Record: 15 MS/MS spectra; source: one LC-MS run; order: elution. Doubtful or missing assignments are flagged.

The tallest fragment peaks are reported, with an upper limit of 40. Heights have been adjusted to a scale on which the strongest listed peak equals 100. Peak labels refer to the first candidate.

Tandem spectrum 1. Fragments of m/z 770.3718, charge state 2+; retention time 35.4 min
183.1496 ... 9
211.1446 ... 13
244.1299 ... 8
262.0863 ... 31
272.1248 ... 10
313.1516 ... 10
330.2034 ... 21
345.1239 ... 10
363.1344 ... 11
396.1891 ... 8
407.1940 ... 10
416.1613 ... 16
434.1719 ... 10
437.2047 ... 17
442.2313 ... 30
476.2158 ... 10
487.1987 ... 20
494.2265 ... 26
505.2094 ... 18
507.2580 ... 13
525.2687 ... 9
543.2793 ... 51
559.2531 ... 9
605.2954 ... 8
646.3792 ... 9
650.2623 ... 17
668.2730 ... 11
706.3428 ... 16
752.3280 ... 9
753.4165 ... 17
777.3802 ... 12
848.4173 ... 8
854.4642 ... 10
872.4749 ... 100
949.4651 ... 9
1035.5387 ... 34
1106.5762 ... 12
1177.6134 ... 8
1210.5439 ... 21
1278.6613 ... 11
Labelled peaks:
m/z 330.20: y3+
m/z 646.38: y6+
m/z 872.47: y8+
m/z 1035.54: y9+
m/z 1106.58: y10+
m/z 1177.61: y11+
m/z 1278.66: y12+
m/z 262.09: b2+
m/z 363.13: b3+
m/z 434.17: b4+
m/z 505.21: b5+
m/z 668.27: b6+
m/z 1210.54: b11+
m/z 854.46: y8-H2O+
m/z 345.12: b3-H2O+
m/z 416.16: b4-H2O+
m/z 487.20: b5-H2O+
m/z 650.26: b6-H2O+
m/z 183.15: int(PL-CO)
m/z 211.14: int(PL)
m/z 244.13: int(TAA)
m/z 407.19: int(TAAY)
m/z 442.23: int(PESK)
m/z 543.28: int(PESKT)
Suggested sequence: TC[Carbamidomethyl]TAAYPESKTPLT (high)
Calculated mass: 1538.7287 Da

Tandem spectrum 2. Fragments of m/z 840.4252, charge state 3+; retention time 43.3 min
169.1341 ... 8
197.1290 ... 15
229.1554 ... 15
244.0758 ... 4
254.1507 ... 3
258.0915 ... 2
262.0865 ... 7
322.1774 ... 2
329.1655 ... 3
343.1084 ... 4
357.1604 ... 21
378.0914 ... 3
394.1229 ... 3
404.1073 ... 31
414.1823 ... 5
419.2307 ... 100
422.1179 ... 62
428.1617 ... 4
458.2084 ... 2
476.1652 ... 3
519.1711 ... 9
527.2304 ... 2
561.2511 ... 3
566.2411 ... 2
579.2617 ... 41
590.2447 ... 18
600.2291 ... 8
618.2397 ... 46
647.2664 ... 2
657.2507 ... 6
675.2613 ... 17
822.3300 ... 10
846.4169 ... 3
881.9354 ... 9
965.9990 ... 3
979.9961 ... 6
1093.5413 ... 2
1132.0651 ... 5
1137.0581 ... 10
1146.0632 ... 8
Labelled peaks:
m/z 229.16: y2+
m/z 846.42: b15++
m/z 881.94: b16++
m/z 980.00: b18++
m/z 1146.06: b22++
m/z 1093.54: b21-H2O++
m/z 1137.06: b22-H2O++
Suggested sequence: AHREQREGSLQVGNEAPVTGSSPL (low)

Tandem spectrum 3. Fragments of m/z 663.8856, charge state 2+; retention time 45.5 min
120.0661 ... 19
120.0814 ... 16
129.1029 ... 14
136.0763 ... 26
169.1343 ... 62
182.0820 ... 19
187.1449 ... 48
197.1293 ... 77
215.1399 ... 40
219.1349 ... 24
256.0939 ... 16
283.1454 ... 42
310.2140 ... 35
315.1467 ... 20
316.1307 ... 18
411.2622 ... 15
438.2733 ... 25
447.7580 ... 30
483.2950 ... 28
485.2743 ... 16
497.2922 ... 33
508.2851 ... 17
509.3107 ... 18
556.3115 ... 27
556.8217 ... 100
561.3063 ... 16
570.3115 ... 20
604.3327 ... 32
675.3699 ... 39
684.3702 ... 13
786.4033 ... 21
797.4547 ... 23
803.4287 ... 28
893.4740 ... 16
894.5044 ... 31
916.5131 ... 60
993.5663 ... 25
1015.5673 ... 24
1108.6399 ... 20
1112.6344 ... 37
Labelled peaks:
m/z 120.07: y1+
m/z 219.13: y2+
m/z 604.33: y6+
m/z 675.37: y7+
m/z 803.43: y8+
m/z 916.51: y9+
m/z 1112.63: y11+
m/z 556.82: y11++
m/z 215.14: b2+
m/z 411.26: b4+
m/z 1108.64: b11+
m/z 786.40: y8-NH3+
m/z 197.13: b2-H2O+
m/z 187.14: a2+
m/z 310.21: int(PVL)
m/z 438.27: int(PVLQ)
m/z 509.31: int(PVLQA)
Suggested sequence: ITPVLQAGKAEVT (high)
Calculated mass: 1325.7555 Da

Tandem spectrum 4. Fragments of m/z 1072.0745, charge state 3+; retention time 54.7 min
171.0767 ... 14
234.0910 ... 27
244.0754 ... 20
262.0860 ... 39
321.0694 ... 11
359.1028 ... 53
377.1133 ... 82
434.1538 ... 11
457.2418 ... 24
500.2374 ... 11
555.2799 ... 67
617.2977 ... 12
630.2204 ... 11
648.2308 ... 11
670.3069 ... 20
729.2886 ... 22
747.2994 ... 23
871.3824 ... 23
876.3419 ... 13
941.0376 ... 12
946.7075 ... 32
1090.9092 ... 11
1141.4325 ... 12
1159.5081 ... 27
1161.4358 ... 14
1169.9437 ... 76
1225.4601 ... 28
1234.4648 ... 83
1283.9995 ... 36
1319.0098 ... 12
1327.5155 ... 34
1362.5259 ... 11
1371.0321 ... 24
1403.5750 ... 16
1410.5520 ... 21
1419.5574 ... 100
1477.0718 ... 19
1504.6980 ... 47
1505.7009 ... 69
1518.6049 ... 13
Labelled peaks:
m/z 1090.91: y17++
m/z 1141.43: y18++
m/z 1169.94: y19++
m/z 1234.46: y20++
m/z 1284.00: y21++
m/z 1327.52: y22++
m/z 1371.03: y23++
m/z 1419.56: y24++
m/z 946.71: y24+++
m/z 1477.07: y25++
m/z 262.09: b2+
m/z 377.11: b3+
m/z 648.23: b6+
m/z 747.30: b7+
m/z 876.34: b8+
m/z 1161.44: y19-NH3++
m/z 1225.46: y20-H2O++
m/z 1319.01: y22-NH3++
m/z 1410.55: y24-H2O++
m/z 244.08: b2-H2O+
m/z 359.10: b3-H2O+
m/z 630.22: b6-H2O+
m/z 729.29: b7-H2O+
m/z 234.09: a2+
m/z 500.24: int(PSSVE)
Suggested sequence: C[Carbamidomethyl]TDPSSVEGTC[Carbamidomethyl]EEC[Carbamidomethyl]SIDEDC[Carbamidomethyl]KSNNGRW, carrying a sodium ion in place of a proton (+21.982 Da) at an undetermined site (low)

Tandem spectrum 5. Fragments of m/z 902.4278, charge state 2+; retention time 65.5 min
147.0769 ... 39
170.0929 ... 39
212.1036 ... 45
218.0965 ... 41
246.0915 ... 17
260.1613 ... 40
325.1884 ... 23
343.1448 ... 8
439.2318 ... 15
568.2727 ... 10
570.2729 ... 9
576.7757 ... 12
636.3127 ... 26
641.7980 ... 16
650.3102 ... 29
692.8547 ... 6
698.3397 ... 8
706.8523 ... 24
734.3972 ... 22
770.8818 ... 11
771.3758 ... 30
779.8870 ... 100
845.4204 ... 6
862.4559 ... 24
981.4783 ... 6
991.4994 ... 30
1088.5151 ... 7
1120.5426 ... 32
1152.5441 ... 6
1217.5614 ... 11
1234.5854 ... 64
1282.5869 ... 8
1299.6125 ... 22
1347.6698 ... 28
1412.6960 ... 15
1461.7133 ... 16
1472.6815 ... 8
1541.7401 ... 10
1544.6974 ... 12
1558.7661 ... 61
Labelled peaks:
m/z 147.08: y1+
m/z 260.16: y2+
m/z 734.40: y6+
m/z 862.46: y7+
m/z 991.50: y8+
m/z 1120.54: y9+
m/z 1234.59: y10+
m/z 1347.67: y11+
m/z 1461.71: y12+
m/z 1558.77: y13+
m/z 779.89: y13++
m/z 246.09: b2+
m/z 343.14: b3+
m/z 570.27: b5+
m/z 1544.70: b13+
m/z 1217.56: y10-NH3+
m/z 1541.74: y13-NH3+
m/z 770.88: y13-H2O++
m/z 771.38: y13-NH3++
m/z 218.10: a2+
m/z 212.10: int(PN)
m/z 325.19: int(PNL)
m/z 439.23: int(PNLN)
m/z 568.27: int(PNLNE)
Suggested sequence: NMPNLNEEQRNGFIQ (high)
Calculated mass: 1802.8370 Da

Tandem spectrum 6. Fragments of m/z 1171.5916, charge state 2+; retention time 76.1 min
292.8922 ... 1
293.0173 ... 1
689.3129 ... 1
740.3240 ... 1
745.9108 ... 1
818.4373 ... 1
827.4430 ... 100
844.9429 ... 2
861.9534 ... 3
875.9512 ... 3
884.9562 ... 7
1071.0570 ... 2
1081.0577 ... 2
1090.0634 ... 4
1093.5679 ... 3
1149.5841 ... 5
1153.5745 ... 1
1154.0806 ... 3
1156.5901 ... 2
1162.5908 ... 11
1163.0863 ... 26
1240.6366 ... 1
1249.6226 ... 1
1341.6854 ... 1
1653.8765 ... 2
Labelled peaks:
m/z 1093.57: y10+
m/z 1240.64: y11+
m/z 1341.69: y12+
m/z 1653.88: y15+
m/z 827.44: y15++
m/z 884.96: y16++
m/z 1071.06: y20++
m/z 689.31: b7+
m/z 1249.62: b12+
m/z 844.94: b16++
m/z 1081.06: b21++
m/z 818.44: y15-H2O++
m/z 875.95: y16-H2O++
m/z 1162.59: p-H2O++
m/z 1163.09: p-NH3++
Suggested sequence: NSGTLTN[Deamidated]GVRTFPSVRQSSGLY (fairly high)
Calculated mass: 2341.1662 Da

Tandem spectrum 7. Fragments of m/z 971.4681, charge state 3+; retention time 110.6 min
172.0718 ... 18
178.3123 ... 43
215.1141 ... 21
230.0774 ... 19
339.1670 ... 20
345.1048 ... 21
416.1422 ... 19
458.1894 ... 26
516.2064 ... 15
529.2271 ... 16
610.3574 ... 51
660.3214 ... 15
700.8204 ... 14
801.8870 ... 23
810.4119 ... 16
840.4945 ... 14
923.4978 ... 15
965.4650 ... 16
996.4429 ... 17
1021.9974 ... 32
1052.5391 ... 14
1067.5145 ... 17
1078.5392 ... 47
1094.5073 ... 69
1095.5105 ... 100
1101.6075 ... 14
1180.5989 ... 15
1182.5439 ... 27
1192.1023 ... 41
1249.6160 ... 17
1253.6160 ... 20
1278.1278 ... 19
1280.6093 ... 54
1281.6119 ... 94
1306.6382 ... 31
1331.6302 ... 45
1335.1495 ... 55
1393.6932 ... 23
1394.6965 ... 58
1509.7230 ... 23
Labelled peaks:
m/z 810.41: y7+
m/z 923.50: y8+
m/z 1052.54: y9+
m/z 1180.60: y10+
m/z 1022.00: y18++
m/z 1078.54: y19++
m/z 1192.10: y22++
m/z 1249.62: y23++
m/z 1278.13: y24++
m/z 1306.64: y25++
m/z 1335.15: y26++
m/z 172.07: b3+
m/z 965.47: p-NH3+++
m/z 230.08: int(GGD)
Suggested sequence: GGGAGGGDGGILTANEKSTMQELNSRLASY via the M+1 peak (fairly high)
Calculated mass: 2910.3778 Da

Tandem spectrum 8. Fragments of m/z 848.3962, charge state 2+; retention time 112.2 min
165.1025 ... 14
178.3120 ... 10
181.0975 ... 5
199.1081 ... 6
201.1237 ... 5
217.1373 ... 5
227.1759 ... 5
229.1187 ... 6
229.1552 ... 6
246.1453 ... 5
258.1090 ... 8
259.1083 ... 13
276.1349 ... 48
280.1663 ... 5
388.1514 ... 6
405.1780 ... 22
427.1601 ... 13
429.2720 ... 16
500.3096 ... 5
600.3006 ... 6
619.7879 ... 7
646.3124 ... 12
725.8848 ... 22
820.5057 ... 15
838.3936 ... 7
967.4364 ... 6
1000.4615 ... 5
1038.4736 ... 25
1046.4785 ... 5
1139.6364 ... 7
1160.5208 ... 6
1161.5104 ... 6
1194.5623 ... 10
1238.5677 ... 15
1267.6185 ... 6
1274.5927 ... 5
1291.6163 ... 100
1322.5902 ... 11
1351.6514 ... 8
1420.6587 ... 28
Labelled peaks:
m/z 246.15: y2+
m/z 838.39: y7+
m/z 967.44: y8+
m/z 1038.47: y9+
m/z 1194.56: y11+
m/z 1291.62: y12+
m/z 1420.66: y13+
m/z 276.13: b2+
m/z 405.18: b3+
m/z 1322.59: b12+
m/z 229.12: y2-NH3+
m/z 1274.59: y12-NH3+
m/z 259.11: b2-NH3+
m/z 388.15: b3-NH3+
m/z 258.11: int(QE)
Suggested sequence: FQEPGVAEAELEQNL with a sodium ion in place of a proton (+21.982 Da); the site is not settled (fairly high)

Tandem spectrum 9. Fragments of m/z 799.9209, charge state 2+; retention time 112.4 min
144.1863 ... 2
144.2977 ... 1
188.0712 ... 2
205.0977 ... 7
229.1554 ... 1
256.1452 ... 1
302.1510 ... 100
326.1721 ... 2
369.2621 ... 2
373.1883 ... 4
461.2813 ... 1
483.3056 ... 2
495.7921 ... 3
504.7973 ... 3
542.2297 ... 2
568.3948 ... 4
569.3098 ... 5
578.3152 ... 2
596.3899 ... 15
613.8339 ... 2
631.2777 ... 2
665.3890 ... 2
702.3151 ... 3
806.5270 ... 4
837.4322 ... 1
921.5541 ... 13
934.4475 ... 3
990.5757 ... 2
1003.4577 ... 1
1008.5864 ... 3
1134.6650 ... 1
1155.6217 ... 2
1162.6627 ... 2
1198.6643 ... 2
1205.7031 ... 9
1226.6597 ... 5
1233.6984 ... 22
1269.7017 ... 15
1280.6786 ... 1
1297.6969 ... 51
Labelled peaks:
m/z 205.10: y1+
m/z 302.15: y2+
m/z 373.19: y3+
m/z 1003.46: y9+
m/z 369.26: b3+
m/z 483.31: b4+
m/z 596.39: b5+
m/z 806.53: b7+
m/z 921.55: b8+
m/z 461.28: b8++
m/z 1008.59: b9+
m/z 504.80: b9++
m/z 1155.62: b10+
m/z 578.32: b10++
m/z 1226.66: b11+
m/z 613.83: b11++
m/z 1297.70: b12+
m/z 990.58: b9-H2O+
m/z 495.79: b9-H2O++
m/z 569.31: b10-H2O++
m/z 1162.66: b11-CH4SO+
m/z 1233.70: b12-CH4SO+
m/z 1280.68: b12-NH3+
m/z 568.39: a5+
m/z 1198.66: a11+
m/z 1269.70: a12+
m/z 326.17: int(PLD)
m/z 631.28: int(PLDSM[Oxidation]A)
Suggested sequence: RVINLPLDSM[Oxidation]AAPW (high)
Calculated mass: 1597.8286 Da

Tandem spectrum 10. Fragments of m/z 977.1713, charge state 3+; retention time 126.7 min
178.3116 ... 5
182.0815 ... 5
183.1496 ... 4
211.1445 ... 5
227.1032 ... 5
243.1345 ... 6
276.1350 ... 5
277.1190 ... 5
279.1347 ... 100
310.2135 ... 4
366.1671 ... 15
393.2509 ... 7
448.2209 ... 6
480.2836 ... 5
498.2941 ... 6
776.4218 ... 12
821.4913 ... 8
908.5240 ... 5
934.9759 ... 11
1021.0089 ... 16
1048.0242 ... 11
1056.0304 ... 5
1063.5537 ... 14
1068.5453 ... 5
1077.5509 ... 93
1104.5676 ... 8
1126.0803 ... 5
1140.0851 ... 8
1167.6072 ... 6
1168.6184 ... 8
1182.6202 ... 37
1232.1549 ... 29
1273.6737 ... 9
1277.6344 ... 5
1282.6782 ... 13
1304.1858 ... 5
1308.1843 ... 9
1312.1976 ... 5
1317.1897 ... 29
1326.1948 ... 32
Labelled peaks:
m/z 934.98: b19++
m/z 1048.02: b21++
m/z 1104.57: b22++
m/z 1140.09: b23++
m/z 1277.63: b26++
m/z 243.13: y2-H2O+
Suggested sequence: DFPAAGSAARRDVQNVAAAPELAM[Oxidation]GALEL via the M+2 peak (low)

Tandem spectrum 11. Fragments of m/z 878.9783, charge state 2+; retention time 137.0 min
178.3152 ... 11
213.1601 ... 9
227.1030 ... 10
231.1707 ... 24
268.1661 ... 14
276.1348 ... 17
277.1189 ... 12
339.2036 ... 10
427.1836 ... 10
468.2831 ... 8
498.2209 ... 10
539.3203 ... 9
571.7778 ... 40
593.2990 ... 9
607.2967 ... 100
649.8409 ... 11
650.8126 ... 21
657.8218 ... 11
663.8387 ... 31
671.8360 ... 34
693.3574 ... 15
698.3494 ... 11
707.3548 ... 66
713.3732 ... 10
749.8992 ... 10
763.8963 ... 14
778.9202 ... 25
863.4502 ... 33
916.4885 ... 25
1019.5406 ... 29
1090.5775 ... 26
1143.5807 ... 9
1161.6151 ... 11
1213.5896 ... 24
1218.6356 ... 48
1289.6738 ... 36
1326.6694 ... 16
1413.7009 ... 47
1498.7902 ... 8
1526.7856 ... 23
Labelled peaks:
m/z 231.17: y2+
m/z 863.45: y8+
m/z 1019.54: y10+
m/z 1090.58: y11+
m/z 1161.62: y12+
m/z 1218.64: y13+
m/z 1289.67: y14+
m/z 468.28: b5+
m/z 539.32: b6+
m/z 1413.70: b16+
m/z 1526.79: b17+
m/z 213.16: y2-H2O+
m/z 1498.79: a17+
m/z 268.17: int(PGL)
m/z 339.20: int(PGLA)
Suggested sequence: LSPGLAGAAGVPAEEAIVL with a sodium ion in place of a proton (+21.982 Da); the site is not settled (low)

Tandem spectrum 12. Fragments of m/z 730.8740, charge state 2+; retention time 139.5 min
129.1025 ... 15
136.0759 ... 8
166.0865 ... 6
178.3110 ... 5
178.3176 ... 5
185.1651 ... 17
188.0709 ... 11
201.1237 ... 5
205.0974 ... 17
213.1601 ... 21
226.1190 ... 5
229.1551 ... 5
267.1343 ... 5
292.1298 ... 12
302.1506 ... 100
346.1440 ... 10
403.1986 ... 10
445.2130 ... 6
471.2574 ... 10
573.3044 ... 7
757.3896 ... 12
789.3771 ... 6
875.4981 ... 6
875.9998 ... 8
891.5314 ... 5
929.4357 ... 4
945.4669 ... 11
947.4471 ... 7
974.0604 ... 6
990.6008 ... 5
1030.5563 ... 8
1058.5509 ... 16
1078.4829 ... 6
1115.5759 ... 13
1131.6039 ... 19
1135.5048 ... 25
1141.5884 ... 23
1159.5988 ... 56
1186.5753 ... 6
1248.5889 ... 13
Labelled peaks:
m/z 205.10: y1+
m/z 302.15: y2+
m/z 403.20: y3+
m/z 1078.48: y10+
m/z 1135.50: y11+
m/z 1248.59: y12+
m/z 213.16: b2+
m/z 789.38: b8+
m/z 945.47: b10+
m/z 1058.55: b11+
m/z 1159.60: b12+
m/z 1141.59: b12-H2O+
m/z 185.17: a2+
m/z 1030.56: a11+
m/z 1131.60: a12+
Suggested sequence: VLIGGPDDGVITPW + a sodium ion in place of a proton (+21.982 Da) (site open) (fairly high)

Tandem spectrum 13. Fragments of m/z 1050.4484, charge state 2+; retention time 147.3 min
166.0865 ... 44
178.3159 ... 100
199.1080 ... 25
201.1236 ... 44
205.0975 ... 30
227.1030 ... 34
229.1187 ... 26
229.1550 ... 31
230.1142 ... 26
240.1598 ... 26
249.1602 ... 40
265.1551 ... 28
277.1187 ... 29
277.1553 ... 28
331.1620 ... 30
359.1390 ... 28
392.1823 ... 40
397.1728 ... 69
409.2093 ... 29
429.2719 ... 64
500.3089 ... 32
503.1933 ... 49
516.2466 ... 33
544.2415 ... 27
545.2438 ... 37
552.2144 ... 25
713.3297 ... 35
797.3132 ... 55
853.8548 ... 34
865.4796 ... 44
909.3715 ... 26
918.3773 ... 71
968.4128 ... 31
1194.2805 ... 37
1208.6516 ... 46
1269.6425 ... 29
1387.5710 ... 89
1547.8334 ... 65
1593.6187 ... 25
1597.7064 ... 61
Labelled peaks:
m/z 166.09: y1+
m/z 265.16: y2+
m/z 1387.57: y12+
m/z 1597.71: y14+
m/z 359.14: b3+
m/z 503.19: b5+
m/z 713.33: b7+
m/z 1593.62: b15+
Suggested sequence: C[Carbamidomethyl]PTGSPIPVMEGDDDIEVF plus a sodium ion in place of a proton (+21.982 Da), site not determined (low)

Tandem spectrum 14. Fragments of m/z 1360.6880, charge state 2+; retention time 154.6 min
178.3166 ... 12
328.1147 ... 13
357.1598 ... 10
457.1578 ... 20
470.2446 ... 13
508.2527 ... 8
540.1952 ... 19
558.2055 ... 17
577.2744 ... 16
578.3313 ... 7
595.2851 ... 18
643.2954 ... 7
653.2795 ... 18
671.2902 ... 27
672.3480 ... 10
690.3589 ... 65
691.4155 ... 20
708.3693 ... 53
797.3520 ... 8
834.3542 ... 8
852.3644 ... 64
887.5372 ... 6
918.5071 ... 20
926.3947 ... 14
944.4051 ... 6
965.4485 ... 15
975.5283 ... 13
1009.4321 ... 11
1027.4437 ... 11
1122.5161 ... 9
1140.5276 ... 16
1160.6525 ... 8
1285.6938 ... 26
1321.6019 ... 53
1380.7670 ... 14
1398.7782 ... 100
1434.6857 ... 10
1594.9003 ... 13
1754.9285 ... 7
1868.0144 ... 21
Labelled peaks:
m/z 852.36: y7+
m/z 965.45: y8+
m/z 1321.60: y11+
m/z 1434.69: y12+
m/z 508.25: b4+
m/z 595.29: b5+
m/z 708.37: b6+
m/z 918.51: b8+
m/z 975.53: b9+
m/z 1285.69: b12+
m/z 1398.78: b13+
m/z 1594.90: b15+
m/z 1754.93: b16+
m/z 1868.01: b17+
m/z 834.35: y7-H2O+
m/z 577.27: b5-H2O+
m/z 690.36: b6-H2O+
m/z 1380.77: b13-H2O+
m/z 328.11: int(PDN[Deamidated])
m/z 357.16: int(PVC[Carbamidomethyl])
m/z 457.16: int(PDN[Deamidated]E)
m/z 470.24: int(LPVC[Carbamidomethyl])
m/z 558.21: int(PDN[Deamidated]ET)
m/z 578.33: int(PLGPNV)
m/z 671.29: int(PDN[Deamidated]ETL)
Suggested sequence: ELQHSIPLGPNVLPVC[Carbamidomethyl]LPDN[Deamidated]ETLY via the M+1 peak (fairly high)
Calculated mass: 2718.3575 Da

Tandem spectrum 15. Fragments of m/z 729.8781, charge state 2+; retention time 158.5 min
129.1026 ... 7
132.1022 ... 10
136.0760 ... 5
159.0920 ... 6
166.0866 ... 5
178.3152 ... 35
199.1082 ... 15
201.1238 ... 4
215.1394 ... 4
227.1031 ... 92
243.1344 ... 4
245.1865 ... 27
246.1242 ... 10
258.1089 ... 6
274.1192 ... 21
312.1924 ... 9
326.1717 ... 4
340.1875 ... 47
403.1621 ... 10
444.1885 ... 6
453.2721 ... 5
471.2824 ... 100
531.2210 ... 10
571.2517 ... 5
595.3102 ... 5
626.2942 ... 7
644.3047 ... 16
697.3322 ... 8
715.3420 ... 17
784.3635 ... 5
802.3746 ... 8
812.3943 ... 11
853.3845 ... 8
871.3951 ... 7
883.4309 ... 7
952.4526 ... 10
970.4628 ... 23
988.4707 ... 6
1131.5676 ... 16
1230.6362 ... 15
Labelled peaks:
m/z 132.10: y1+
m/z 245.19: y2+
m/z 471.28: y4+
m/z 274.12: b2+
m/z 403.16: b3+
m/z 531.22: b4+
m/z 644.30: b5+
m/z 715.34: b6+
m/z 802.37: b7+
m/z 988.47: b9+
m/z 453.27: y4-H2O+
m/z 626.29: b5-H2O+
m/z 697.33: b6-H2O+
m/z 784.36: b7-H2O+
m/z 871.40: b8-H2O+
m/z 970.46: b9-H2O+
m/z 246.12: a2+
m/z 199.11: int(PE-CO)
m/z 215.14: int(EI-CO)
m/z 227.10: int(PE)
m/z 243.13: int(EI)
m/z 258.11: int(EQ)
m/z 326.17: int(VPE)
m/z 340.19: int(PEI)
m/z 444.19: int(WEQ)
m/z 159.09: immonium W
Suggested sequence: SWEQLASSVPEIL (high)
Calculated mass: 1457.7402 Da

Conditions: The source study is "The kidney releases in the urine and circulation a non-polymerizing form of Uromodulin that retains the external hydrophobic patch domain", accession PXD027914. Taxon: Homo sapiens. Proteins were proteolysed with chymotrypsin. Method used for fragmentation: HCD.